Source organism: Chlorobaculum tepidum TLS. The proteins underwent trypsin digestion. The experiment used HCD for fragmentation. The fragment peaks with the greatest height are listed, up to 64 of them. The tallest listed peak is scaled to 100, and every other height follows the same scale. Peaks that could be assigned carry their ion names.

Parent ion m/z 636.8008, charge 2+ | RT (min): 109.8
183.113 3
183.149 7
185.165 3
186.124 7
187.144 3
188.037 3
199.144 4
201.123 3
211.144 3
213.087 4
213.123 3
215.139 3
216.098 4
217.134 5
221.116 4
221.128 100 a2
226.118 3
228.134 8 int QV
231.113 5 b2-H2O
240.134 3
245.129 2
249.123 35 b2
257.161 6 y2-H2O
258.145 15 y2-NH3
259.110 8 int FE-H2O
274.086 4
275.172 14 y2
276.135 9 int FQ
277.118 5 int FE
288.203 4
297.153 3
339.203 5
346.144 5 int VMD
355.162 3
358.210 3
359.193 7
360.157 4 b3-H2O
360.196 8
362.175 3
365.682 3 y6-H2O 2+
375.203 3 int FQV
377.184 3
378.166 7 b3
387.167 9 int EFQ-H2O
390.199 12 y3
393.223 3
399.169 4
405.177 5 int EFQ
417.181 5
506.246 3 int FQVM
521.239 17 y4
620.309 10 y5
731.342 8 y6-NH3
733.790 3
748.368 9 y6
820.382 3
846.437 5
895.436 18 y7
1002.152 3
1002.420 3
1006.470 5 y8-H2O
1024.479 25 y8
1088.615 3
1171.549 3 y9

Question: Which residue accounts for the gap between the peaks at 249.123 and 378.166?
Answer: Gap of 129.043 observed, consistent with residue mass 129.043 for glutamate (E).

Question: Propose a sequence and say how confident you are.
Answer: TFEFQVMDQK [99%]

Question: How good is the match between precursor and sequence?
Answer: Theoretical m/z 636.8001; mass error +1.1 ppm.